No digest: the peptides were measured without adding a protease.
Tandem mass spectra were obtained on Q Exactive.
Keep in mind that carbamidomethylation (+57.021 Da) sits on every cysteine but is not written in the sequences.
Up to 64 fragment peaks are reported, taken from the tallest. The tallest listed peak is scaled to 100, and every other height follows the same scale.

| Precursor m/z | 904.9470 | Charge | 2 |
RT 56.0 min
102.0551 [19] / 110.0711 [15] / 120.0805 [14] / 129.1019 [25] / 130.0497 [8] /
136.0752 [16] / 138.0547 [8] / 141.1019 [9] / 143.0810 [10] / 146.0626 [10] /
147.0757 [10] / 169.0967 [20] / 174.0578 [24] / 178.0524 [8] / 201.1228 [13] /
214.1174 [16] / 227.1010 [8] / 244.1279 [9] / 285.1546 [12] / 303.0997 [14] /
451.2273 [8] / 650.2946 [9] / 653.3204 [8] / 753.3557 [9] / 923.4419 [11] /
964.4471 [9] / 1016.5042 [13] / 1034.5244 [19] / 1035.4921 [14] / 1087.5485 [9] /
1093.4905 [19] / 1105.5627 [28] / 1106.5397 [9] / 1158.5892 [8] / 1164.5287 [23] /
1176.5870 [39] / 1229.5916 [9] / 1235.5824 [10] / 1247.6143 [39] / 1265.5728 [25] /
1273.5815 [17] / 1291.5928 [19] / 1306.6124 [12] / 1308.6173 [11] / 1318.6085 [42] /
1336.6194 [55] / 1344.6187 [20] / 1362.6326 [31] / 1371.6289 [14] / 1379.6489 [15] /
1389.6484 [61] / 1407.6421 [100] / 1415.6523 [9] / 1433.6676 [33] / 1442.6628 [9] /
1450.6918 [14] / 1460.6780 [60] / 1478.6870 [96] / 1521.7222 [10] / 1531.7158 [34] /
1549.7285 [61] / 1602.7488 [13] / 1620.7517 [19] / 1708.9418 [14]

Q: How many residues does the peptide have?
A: The peptide has 18 residues.

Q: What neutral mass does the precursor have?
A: Neutral mass = 2 × (m/z − 1.00728) = 1807.879 Da.

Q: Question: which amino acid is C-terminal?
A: A, alanine.

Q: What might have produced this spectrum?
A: (+42.01)-MEPLHKDAETAAAAAAVA, probability 0.98

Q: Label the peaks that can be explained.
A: 174.06 b1 | 303.10 b2 | 650.29 b5 | 964.45 b8 | 1093.49 b9 | 1265.57 b11 | 1336.62 b12 | 1407.64 b13 | 1478.69 b14 | 1549.73 b15 | 1620.75 b16 | 1318.61 b12-H2O | 1389.65 b13-H2O | 1460.68 b14-H2O | 1531.72 b15-H2O | 1602.75 b16-H2O | 146.06 a1 | 1308.62 a12 | 1379.65 a13 | 1450.69 a14 | 1521.72 a15 | 143.08 internal AA | 214.12 internal AAA | 227.10 internal EP | 244.13 internal KD | 285.15 internal AAAA | 102.06 Imm-E | 110.07 Imm-H

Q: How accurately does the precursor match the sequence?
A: We calculate m/z 904.9460, so the error is +1.1 ppm.